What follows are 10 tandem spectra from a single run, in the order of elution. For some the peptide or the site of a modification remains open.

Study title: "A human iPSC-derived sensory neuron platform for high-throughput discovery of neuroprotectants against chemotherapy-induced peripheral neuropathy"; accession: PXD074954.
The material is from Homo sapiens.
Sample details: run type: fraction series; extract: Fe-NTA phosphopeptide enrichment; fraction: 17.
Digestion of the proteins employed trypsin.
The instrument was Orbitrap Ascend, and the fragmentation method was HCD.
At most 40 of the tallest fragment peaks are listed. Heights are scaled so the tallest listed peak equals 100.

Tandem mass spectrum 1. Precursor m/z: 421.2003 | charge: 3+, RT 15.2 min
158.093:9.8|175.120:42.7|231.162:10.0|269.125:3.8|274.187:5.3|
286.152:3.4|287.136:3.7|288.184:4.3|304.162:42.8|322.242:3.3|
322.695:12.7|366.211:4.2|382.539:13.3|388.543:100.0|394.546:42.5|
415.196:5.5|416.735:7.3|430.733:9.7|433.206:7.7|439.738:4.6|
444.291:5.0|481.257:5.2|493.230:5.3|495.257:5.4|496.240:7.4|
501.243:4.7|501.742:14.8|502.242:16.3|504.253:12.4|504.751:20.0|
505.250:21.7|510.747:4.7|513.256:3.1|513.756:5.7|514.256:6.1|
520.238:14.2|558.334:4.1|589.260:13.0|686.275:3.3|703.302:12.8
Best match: [TMTpro]-RNS[Phospho]SEER (almost certain)
Intensity explained: 59%
Fragment matches: 158.093: y1-NH3; 175.120: y1; 231.162: b1^2; 286.152: y2-H2O; 287.136: y2-NH3; 288.184: b2^2; 304.162: y2; 322.695: b3-H3PO4^2; 366.211: b4-H3PO4^2; 388.543: prec-H3PO4^3; 415.196: b4^2; 430.733: b5-H3PO4^2; 433.206: y3; 495.257: b6-H3PO4^2; 520.238: y4; 558.334: b2-NH3; 589.260: y5-H3PO4; 703.302: y6-H3PO4

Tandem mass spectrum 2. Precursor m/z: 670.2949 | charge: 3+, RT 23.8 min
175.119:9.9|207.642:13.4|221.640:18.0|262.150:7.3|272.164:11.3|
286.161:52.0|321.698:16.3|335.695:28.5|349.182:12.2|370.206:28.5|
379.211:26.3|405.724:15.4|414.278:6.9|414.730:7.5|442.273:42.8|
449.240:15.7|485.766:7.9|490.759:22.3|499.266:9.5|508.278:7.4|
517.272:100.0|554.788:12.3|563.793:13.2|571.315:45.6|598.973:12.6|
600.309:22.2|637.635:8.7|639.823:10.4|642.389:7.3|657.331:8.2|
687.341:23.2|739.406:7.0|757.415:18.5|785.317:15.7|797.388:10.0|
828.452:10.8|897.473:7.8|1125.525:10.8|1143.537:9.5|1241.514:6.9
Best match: [TMTpro]-HEVSAS[Phospho]TQST[Phospho]PASSR (highly likely)
Intensity explained: 79%
Fragment matches: 175.119: y1; 221.640: b1^2; 262.150: y2; 286.161: b2^2; 335.695: b3^2; 349.182: y3; 370.206: b4-H2O^2; 379.211: b4^2; 405.724: b5-H2O^2; 414.278: a1; 414.730: b5^2; 442.273: b1; 449.240: b6-H3PO4^2; 499.266: y5-H2O; 517.272: y5; 563.793: b8-H3PO4^2; 571.315: b2; 600.309: y6-H3PO4; 637.635: prec-H3PO4^3; 642.389: a3; 687.341: y7-H3PO4; 739.406: b4-H2O; 757.415: b4; 785.317: y7; 828.452: b5; 897.473: b6-H3PO4; 1241.514: y12-H3PO4

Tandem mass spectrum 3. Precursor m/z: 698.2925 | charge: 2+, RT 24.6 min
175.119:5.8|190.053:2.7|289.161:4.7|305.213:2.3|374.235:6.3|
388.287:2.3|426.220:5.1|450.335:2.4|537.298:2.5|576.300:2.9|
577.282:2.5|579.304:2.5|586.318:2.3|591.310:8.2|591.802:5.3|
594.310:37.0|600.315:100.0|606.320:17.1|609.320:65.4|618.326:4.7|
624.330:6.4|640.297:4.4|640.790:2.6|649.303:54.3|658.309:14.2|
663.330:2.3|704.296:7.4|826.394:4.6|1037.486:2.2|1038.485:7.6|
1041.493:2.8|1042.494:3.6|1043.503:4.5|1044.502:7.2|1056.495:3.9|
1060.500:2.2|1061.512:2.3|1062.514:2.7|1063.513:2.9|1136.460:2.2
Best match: [TMTpro]-S[Phospho]YS[Phospho]PAHNR (almost certain)
Intensity explained: 30%
Fragment matches: 175.119: y1; 289.161: y2; 305.213: intact tag; 426.220: y3; 537.298: b2-H3PO4; 577.282: y5-NH3; 594.310: y5; 649.303: prec-H3PO4^2; 663.330: y6-H3PO4; 704.296: b3-H3PO4; 826.394: y7-H3PO4

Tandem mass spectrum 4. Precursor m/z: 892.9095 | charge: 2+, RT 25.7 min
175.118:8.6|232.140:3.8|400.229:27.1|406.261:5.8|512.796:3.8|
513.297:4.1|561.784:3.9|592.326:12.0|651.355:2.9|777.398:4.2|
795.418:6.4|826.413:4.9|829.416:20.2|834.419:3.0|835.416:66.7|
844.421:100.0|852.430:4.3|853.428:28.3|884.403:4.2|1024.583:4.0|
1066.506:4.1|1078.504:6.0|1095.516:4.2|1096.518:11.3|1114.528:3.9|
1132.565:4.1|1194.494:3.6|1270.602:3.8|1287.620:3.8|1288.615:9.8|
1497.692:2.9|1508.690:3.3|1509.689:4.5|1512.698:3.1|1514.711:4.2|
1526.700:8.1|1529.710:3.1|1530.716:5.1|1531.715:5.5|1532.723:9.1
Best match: [TMTpro]-TADGGEPAGASS[Phospho]PAGR (more likely than not) / [TMTpro]-TADGGEPAGAS[Phospho]SPAGR (less likely)
Same sequence; the site is what is uncertain.
Fragment matches under the best match: 175.118: y1; 232.140: y2; 400.229: y4; 406.261: b1; 592.326: b3; 835.416: b6; 852.430: y10-H3PO4; 884.403: prec-NH3^2; 1095.516: y13-H3PO4; 1287.620: b12-H3PO4

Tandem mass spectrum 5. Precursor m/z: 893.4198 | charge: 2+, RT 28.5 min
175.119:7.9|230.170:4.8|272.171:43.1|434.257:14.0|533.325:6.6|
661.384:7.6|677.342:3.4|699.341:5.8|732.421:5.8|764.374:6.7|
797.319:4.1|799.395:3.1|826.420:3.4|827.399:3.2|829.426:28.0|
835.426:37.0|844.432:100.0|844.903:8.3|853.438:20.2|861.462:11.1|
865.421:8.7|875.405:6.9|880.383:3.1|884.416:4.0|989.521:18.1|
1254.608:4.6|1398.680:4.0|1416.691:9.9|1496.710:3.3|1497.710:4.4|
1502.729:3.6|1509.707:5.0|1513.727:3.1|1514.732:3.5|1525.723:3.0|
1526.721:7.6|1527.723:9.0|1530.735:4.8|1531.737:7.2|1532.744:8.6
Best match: [TMTpro]-EVQAEQPSSSS[Phospho]PR (highly likely)
Intensity explained: 55%
Fragment matches: 175.119: y1; 272.171: y2; 434.257: b1; 533.325: b2; 661.384: b3; 699.341: y7-H3PO4; 732.421: b4; 797.319: y7; 827.399: y8-H3PO4; 844.432: prec-H3PO4^2; 861.462: b5; 884.416: prec-H2O^2; 989.521: b6; 1254.608: y12-H3PO4; 1416.691: b11-H3PO4

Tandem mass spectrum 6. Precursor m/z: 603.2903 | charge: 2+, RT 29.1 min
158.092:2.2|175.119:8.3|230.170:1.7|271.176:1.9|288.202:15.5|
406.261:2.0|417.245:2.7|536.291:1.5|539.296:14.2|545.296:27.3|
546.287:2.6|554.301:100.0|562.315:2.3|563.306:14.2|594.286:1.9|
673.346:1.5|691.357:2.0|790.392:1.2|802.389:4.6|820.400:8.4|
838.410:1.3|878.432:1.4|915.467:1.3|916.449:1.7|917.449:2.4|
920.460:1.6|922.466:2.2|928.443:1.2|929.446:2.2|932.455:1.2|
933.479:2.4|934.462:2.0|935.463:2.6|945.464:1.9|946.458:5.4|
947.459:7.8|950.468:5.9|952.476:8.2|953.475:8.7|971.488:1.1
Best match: [TMTpro]-TSS[Phospho]EELR (about even) / [TMTpro]-TS[Phospho]SEELR (about even)
Same sequence; the site is what is uncertain.
Fragment matches under the best match: 158.092: y1-NH3; 175.119: y1; 271.176: y2-NH3; 288.202: y2; 406.261: b1; 417.245: y3; 546.287: y4; 554.301: prec-H3PO4^2; 562.315: b3-H3PO4; 594.286: prec-H2O^2; 691.357: b4-H3PO4; 820.400: b5-H3PO4; 933.479: b6-H3PO4

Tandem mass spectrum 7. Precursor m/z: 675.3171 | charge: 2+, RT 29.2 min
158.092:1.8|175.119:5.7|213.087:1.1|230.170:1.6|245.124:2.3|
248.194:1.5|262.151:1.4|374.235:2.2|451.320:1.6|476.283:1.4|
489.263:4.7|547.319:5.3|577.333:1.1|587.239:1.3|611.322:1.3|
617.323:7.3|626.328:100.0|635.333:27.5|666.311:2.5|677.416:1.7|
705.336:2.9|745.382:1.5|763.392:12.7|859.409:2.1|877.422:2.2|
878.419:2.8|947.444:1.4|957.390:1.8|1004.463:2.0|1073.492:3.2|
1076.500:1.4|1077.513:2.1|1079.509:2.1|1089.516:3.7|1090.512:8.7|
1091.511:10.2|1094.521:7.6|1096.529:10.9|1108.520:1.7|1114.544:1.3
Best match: [TMTpro]-S[Phospho]DSEATISR (almost certain)
Intensity explained: 59%; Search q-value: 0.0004
Fragment matches: 158.092: y1-NH3; 175.119: y1; 245.124: y2-NH3; 262.151: y2; 476.283: y4; 489.263: b2-H3PO4; 547.319: y5; 587.239: b2; 626.328: prec-H3PO4^2; 666.311: prec-H2O^2; 705.336: b4-H3PO4; 745.382: y7-H2O; 763.392: y7; 877.422: b6-H3PO4; 878.419: y8; 957.390: b6-H2O

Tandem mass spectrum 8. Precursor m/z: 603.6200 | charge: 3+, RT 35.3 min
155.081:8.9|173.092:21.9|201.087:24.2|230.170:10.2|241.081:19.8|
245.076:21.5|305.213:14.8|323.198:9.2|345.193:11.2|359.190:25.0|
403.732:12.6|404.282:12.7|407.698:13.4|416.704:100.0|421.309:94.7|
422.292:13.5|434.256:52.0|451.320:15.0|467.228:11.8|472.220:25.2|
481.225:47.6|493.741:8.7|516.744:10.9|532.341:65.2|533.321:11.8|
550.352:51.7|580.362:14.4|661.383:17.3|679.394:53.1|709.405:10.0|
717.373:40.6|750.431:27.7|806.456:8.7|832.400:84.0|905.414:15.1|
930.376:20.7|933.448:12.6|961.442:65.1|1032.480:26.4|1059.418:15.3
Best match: [TMTpro]-ASDS[Phospho]EEPEEK[TMTpro] (about even) / [TMTpro]-AS[Phospho]DSEEPEEK[TMTpro] (about even)
Same sequence; the site is what is uncertain.
Fragment matches under the best match: 305.213: intact tag; 403.732: y4^2; 451.320: y1; 580.362: y2; 709.405: y3; 806.456: y4; 905.414: b6-H3PO4

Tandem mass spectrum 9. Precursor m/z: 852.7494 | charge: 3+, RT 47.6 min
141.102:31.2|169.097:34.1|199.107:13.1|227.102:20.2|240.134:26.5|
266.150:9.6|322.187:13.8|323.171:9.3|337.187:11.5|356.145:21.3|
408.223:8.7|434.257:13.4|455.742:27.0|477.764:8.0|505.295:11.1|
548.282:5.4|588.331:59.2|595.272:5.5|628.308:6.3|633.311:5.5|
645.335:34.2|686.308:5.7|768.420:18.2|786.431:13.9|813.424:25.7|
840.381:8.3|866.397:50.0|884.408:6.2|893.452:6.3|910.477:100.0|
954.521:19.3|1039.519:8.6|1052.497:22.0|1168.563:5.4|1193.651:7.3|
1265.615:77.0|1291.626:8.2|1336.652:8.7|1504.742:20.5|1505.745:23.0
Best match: [TMTpro]-EAT[Phospho]PTPAPAAPEEPPAPPEFR (almost certain)
Intensity explained: 96%; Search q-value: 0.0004
Fragment matches: 141.102: PA-CO internal; 169.097: PA internal; 199.107: PT internal; 227.102: PE internal; 240.134: APA internal; 266.150: PAP internal; 322.187: y2; 323.171: y5^2; 337.187: PAPA internal; 356.145: PEE internal; 408.223: PAPAA internal; 434.257: b1; 455.742: y8^2; 505.295: b2; 548.282: y4; 588.331: b3-H3PO4; 595.272: PAAPEE internal; 628.308: y5-NH3; 633.311: y11^2; 645.335: y5; 686.308: b3; 786.431: b5-H3PO4; 813.424: y7; 866.397: b5-H2O; 884.408: b5; 893.452: y8-NH3; 910.477: y8; 954.521: b7-H3PO4; 1039.519: y9; 1052.497: b7; 1168.563: y10; 1193.651: b10-H3PO4; 1265.615: y11; 1291.626: b10; 1336.652: y12; 1504.742: y14; 1505.745: y14 M+1

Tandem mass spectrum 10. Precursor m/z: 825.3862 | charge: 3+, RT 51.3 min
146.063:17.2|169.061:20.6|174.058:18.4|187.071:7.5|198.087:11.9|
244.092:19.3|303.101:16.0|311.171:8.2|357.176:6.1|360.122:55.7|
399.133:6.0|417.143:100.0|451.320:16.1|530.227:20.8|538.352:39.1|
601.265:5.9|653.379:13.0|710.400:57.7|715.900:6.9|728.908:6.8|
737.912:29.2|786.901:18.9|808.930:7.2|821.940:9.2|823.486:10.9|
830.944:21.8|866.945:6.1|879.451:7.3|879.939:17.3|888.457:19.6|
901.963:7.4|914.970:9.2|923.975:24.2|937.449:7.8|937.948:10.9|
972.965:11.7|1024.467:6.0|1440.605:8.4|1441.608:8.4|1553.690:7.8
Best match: [Acetyl]-MEGGLADGEPDRTS[Phospho]LLGDSK[TMTpro] (about even) / [Acetyl]-MEGGLADGEPDRT[Phospho]SLLGDSK[TMTpro] (less likely)
Same sequence; the site is what is uncertain.
Fragment matches under the best match: 146.063: a1; 169.061: EG-H2O internal; 174.058: b1; 187.071: EG internal; 244.092: EGG internal; 303.101: b2; 357.176: EGGL internal; 360.122: b3; 399.133: b4-H2O; 417.143: b4; 451.320: y1; 530.227: b5; 538.352: y2; 601.265: b6; 653.379: y3; 710.400: y4; 737.912: y11-H3PO4^2; 786.901: y11^2; 823.486: y5; 830.944: y13-H3PO4^2; 879.939: y13^2; 888.457: y14-H3PO4^2; 923.975: y15-H3PO4^2; 937.449: y14^2; 937.948: y14^2 M+1; 972.965: y15^2; 1440.605: b14-H3PO4; 1441.608: b14-H3PO4 M+1; 1553.690: b15-H3PO4